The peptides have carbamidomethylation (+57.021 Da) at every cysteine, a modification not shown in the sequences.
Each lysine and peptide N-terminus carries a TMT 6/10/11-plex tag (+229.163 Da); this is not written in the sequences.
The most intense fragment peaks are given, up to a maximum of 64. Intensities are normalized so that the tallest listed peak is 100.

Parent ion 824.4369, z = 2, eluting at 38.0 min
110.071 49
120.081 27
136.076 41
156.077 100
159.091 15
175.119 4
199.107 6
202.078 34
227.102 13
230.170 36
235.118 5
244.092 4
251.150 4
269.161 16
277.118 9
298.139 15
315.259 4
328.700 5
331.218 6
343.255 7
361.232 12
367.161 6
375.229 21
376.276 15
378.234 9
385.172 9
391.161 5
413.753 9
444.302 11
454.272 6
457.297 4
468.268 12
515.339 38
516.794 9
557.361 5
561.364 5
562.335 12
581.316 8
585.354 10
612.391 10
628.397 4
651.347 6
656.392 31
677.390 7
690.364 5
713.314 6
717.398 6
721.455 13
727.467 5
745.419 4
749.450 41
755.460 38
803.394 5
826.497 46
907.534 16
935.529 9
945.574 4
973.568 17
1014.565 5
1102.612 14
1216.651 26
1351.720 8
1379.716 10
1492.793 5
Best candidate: LNQAVAFENYLH (99%)
Mods: only the fixed ones
Theoretical neutral mass: 1646.8619 Da
Mass error: -1.6 ppm
Share of listed intensity explained: 56%
Bonds covered: 11 of 11
Neutral mass: 1646.859 Da
Order not fixed by the main ion series: none
Fragment ions:
- 110.071: immonium H
- 120.081: immonium F
- 136.076: immonium Y
- 156.077: y1
- 230.170: whole tag
- 244.092: EN internal
- 251.150: y2-H2O
- 269.161: y2
- 277.118: FE internal
- 315.259: a1
- 343.255: b1
- 391.161: FEN internal
- 457.297: b2
- 557.361: a3
- 585.354: b3
- 628.397: a4
- 656.392: b4
- 727.467: a5
- 755.460: b5
- 826.497: b6
- 945.574: a7
- 973.568: b7
- 1102.612: b8
- 1216.651: b9
- 1351.720: a10
- 1379.716: b10
- 1492.793: b11

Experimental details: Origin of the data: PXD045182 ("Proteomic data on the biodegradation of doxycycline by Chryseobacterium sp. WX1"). Sample species: Chryseobacterium sp. P567. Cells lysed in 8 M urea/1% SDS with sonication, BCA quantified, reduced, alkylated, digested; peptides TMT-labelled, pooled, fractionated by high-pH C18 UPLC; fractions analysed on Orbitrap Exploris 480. Proteolytic enzyme: trypsin. Acquisition: HCD on Orbitrap Exploris 480.